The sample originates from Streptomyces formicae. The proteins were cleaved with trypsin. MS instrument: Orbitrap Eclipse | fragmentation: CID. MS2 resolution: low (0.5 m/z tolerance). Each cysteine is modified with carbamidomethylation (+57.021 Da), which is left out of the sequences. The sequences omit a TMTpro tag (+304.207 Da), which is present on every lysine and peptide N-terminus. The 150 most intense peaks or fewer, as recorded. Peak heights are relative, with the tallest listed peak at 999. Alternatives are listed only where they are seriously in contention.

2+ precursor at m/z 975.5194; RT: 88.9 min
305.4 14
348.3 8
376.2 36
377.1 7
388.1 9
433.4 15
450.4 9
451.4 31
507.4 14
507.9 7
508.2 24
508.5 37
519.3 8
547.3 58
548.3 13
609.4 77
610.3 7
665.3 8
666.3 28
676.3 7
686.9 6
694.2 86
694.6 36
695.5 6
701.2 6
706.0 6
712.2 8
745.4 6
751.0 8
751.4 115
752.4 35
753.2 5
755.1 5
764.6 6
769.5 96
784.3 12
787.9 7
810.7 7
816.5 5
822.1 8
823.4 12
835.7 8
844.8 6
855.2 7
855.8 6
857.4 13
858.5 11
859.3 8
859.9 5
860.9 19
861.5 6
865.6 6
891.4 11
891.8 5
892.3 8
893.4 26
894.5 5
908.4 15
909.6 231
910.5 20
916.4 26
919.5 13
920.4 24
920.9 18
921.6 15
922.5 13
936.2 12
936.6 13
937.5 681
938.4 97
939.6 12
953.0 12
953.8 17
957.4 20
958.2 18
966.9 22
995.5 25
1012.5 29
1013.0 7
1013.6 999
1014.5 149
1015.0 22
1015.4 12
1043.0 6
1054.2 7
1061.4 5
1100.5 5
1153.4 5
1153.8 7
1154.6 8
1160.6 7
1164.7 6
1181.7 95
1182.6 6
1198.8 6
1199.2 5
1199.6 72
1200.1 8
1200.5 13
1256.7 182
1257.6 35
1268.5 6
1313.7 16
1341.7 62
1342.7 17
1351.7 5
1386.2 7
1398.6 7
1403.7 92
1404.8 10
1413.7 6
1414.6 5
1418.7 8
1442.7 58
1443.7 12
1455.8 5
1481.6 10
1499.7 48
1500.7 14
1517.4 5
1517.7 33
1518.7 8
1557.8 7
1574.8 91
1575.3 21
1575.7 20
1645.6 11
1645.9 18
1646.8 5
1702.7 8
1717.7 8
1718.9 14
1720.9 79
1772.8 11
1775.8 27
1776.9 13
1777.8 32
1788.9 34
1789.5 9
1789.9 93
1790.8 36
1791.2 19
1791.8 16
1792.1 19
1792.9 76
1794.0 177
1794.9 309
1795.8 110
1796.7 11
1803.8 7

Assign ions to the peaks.
y1 +K 451.4, y2 +G 508.5, y3 +T 609.4, y4 +C 769.5, y5 +F 916.4, y6 +P 1013.6, y7 +W 1199.6, y8 +G 1256.7, y9 +F 1403.7, y10 +N 1517.7, y11 +G 1574.8, b1 +A 376.2, b3 +GN 547.3, b4 +F 694.2, b5 +G 751.4, b6 +W 937.5, b8 +PF 1181.7, b9 +C 1341.7, b10 +T 1442.7, b11 +G 1499.7, y6-H2O 995.5, b6-NH3 920.4, a4 666.3, a6 909.6, b1 isotope 377.1, b3 isotope 548.3, y3 isotope 610.3, b6 isotope 938.4, y6 isotope 1014.5, y8 isotope 1257.6, b9 isotope 1342.7, y9 isotope 1404.8, b10 isotope 1443.7, y10 isotope 1518.7

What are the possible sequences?
AGNFGWPFCTGK (confidence 90%)

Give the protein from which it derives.
Cytochrome (KY5_6931, A0A291QJP6), residues 328 to 339.

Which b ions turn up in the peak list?
b1, b3, b4, b5, b6, b8, b9, b10 and b11.